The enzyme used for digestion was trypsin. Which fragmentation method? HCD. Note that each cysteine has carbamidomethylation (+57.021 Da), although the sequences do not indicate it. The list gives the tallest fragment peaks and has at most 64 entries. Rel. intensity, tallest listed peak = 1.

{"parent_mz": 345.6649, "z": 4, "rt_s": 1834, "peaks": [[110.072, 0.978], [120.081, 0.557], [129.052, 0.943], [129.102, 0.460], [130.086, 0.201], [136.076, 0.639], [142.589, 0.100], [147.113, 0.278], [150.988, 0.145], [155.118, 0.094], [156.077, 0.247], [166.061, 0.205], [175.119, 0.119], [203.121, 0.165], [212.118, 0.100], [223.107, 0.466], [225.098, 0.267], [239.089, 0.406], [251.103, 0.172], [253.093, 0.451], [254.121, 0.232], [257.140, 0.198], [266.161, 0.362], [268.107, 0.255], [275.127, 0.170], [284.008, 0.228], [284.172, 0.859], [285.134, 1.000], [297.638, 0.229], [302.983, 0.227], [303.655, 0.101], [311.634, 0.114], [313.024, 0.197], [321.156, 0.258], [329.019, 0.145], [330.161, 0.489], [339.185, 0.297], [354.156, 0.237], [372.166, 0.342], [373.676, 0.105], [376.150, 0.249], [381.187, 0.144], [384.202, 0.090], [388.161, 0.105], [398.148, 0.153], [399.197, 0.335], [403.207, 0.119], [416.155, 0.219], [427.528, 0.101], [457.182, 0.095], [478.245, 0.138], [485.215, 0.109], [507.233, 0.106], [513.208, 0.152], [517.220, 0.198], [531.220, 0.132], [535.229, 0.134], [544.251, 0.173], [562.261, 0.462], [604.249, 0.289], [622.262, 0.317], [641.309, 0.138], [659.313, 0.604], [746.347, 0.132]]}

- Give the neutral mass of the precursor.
  1378.630 Da, i.e. (m/z − 1.00728) × 4.

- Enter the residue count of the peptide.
  Peptide length = 11 residues.

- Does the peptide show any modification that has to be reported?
  No, nothing to report.

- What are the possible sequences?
  * VFHSYSPYDHK (99%)

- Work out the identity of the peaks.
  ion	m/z
y1	147.113
y2	284.172
y2²⁺	142.589
y3	399.197
y4	562.261
y5	659.313
y5²⁺	330.161
y6	746.347
y6²⁺	373.676
y10³⁺	427.528
b3	384.202
y1-H2O	129.102
y1-NH3	130.086
y2-H2O	266.161
y3-H2O	381.187
y4-H2O	544.251
y5-H2O	641.309
y5-H2O²⁺	321.156
internal FHS-H2O	354.156
internal FHS	372.166
internal PYD	376.150
internal HSY	388.161
internal YDH	416.155
internal PYDH	513.208
internal FHSY	535.229
imm H	110.072
imm F	120.081
imm Y	136.076

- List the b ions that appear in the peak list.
  b3.